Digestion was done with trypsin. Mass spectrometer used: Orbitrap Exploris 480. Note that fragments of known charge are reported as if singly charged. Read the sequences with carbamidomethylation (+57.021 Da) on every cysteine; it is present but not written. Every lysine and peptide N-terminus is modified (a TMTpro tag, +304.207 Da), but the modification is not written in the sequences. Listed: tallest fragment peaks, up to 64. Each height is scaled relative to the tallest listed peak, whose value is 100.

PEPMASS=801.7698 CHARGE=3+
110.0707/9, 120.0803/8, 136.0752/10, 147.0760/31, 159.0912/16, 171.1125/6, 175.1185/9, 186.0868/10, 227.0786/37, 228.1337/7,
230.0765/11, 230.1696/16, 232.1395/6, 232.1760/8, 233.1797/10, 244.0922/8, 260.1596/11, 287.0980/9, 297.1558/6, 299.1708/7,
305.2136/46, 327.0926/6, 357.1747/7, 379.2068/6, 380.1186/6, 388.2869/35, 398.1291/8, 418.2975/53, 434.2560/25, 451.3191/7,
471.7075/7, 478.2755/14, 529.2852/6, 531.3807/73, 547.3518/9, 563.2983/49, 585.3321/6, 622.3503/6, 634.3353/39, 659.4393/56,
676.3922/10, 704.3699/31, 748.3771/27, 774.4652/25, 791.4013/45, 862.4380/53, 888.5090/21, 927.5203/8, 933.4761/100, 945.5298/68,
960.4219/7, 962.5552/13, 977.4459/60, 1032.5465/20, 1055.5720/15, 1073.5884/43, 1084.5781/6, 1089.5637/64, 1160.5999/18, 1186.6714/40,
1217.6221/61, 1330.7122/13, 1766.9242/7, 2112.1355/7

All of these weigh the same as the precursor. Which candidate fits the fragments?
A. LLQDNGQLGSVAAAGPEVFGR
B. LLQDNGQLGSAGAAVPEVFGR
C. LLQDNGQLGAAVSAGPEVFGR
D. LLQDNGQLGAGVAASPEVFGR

Choice D, LLQDNGQLGAGVAASPEVFGR.

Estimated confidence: almost certain, 99%
Peak labels: {"imm(F)": 120.0803, "internal LG": 171.1125, "y1": 175.1185, "internal GQ": 186.0868, "internal AGV": 228.1337, "internal DN": 230.0765, "y2": 232.1395, "internal QD": 244.0922, "internal DNG": 287.0980, "internal GQL": 299.1708, "cleaved tag": 305.2136, "internal LQD": 357.1747, "y3": 379.2068, "b1": 418.2975, "y4": 478.2755, "b2": 531.3807, "b3": 659.4393, "y6": 704.3699, "b4": 774.4652, "y7": 791.4013, "y8": 862.4380, "b5": 888.5090, "b6-H2O": 927.5203, "y9": 933.4761, "b6": 945.5298, "y10": 1032.5465, "b7-H2O": 1055.5720, "b7": 1073.5884, "y11": 1089.5637, "y12": 1160.5999, "b8": 1186.6714, "y13": 1217.6221, "y14": 1330.7122}